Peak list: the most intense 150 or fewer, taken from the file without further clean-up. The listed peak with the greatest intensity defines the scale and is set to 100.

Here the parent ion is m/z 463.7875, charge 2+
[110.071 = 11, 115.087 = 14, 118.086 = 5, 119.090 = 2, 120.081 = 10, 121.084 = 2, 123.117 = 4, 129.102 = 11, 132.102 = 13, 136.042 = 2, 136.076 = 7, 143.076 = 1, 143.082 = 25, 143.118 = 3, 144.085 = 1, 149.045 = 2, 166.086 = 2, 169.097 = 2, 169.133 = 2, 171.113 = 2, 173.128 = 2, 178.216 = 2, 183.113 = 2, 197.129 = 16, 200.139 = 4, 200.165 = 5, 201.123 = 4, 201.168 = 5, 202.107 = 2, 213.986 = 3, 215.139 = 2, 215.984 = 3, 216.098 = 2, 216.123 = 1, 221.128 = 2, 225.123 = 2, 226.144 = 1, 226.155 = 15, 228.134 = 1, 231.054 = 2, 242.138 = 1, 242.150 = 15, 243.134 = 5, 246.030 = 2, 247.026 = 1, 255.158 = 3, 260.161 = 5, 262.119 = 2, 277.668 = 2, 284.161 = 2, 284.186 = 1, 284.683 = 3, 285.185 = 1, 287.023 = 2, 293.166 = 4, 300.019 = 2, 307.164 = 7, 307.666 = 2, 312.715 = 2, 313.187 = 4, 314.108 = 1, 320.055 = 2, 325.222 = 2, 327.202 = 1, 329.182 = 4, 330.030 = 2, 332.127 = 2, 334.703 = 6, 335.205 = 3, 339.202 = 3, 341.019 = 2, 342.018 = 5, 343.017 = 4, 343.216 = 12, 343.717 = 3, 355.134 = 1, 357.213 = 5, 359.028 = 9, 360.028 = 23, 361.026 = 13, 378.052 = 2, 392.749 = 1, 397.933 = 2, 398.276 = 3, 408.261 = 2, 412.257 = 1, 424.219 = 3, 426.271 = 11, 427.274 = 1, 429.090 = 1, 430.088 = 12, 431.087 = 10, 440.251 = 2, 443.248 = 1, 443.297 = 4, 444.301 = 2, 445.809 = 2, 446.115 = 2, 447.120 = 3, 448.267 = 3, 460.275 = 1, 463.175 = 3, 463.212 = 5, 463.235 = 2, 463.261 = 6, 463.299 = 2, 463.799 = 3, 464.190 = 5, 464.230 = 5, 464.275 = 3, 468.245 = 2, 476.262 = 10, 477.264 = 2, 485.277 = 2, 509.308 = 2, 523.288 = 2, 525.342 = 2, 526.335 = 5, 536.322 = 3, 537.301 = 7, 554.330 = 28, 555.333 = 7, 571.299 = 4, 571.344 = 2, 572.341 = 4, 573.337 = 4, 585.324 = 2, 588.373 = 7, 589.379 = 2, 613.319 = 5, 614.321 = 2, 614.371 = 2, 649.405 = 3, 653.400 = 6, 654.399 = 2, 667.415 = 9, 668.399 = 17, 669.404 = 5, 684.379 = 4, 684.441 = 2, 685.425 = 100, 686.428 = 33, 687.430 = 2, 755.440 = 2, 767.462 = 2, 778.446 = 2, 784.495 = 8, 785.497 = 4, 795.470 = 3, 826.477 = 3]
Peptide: AAVPKSLQL, very high
Formula: C42H75N11O12
Calculated monoisotopic mass: 925.5597 Da
Precursor mass error: +0.8 ppm
Bond coverage: 7 of 8
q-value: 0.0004
From protein: AP-1 complex subunit gamma-like 2 (AP1G2, O75843)
Protein's organism: Homo sapiens
Measured neutral mass: 925.560 Da
Matched peaks:
a2: 115.087
y1: 132.102
b2: 143.082
AV-CO internal: 143.118
b2 13C: 144.085
VP-CO internal: 169.133
AV internal: 171.113
SL-CO internal: 173.128
SL-H2O internal: 183.113
VP internal: 197.129
SL internal: 201.123
PK internal: 226.155
b3: 242.150
y2-NH3: 243.134
y2: 260.161
b6²⁺: 277.668
PKS internal: 313.187
VPK internal: 325.222
SLQ internal: 329.182
y6-NH3²⁺: 334.703
y6-NH3²⁺ 13C: 335.205
b4: 339.202
y6²⁺: 343.216
y6²⁺ 13C: 343.717
y7²⁺: 392.749
VPKS internal: 412.257
PKSL internal: 426.271
PKSL internal 13C: 427.274
y4-NH3: 443.248
y4: 460.275
a6: 526.335
b6-H2O: 536.322
b6-NH3: 537.301
b6: 554.330
b6 13C: 555.333
y5-NH3: 571.344
y5: 588.373
y5 13C: 589.379
b7-H2O: 649.405
b7: 667.415
y6-NH3: 668.399
y6-NH3 13C: 669.404
y6: 685.425
y6 13C: 686.428
y6 13C2: 687.430
y7-NH3: 767.462
b8-NH3: 778.446
y7: 784.495
y7 13C: 785.497
b8: 795.470

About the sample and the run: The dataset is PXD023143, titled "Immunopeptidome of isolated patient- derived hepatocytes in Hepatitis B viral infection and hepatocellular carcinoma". Sample organism: Homo sapiens. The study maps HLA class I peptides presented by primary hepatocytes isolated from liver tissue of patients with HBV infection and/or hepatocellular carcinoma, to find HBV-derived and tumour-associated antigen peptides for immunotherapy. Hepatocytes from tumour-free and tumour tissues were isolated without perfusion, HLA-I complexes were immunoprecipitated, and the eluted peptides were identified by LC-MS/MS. The sample: extract: HLA-I bound peptides (immunoprecipitation). There was no protease digestion in this experiment. Instrument = Orbitrap Fusion Lumos; fragmentation = HCD.